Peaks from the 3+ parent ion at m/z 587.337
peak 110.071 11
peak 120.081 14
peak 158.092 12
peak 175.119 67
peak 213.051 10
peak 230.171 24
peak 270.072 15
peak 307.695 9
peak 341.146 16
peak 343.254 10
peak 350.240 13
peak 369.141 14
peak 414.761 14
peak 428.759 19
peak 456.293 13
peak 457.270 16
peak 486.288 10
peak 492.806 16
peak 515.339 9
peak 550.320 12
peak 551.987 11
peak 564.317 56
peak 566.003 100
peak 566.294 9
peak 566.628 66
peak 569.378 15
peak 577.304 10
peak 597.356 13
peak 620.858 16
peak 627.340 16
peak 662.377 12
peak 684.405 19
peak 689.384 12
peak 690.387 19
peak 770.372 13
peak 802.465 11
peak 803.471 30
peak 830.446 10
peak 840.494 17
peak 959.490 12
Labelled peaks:
* 158.092 = y(1)-NH3
* 175.119 = y(1)
* 230.171 = intact tag
* 307.695 = b(3)^2+
* 428.759 = b(5)^2+
* 456.293 = y(4)-CH4SO
* 457.270 = b(6)^2+
* 564.317 = b(8)^2+
* 566.003 = parent-CH4SO^3+
* 569.378 = y(5)-CH4SO
* 597.356 = b(3)-NH3
* 620.858 = b(9)^2+
* 684.405 = y(6)-CH4SO
* 830.446 = y(7)-NH3
* 840.494 = y(8)-CH4SO
Candidate: (tmt)-REVIEGVDLM(ox)VVR (99%)
Monoisotopic mass: 1758.9865 Da | Intensity explained: 51% | Backbone bonds with an ion: 6 of 12 | From protein: 3-isopropylmalate dehydrogenase (leuB, Q31N34) | Location: 124-136 | Precursor neutral mass: 1758.989 Da | Residues the ladder does not order: R1-V3, I4-E5, V7-D8, M10-V12

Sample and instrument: The biological material was derived from Synechococcus elongatus PCC 7942 = FACHB-805. Peptides were produced with trypsin as the protease. Spectra from Orbitrap Fusion Lumos, fragmentation method HCD.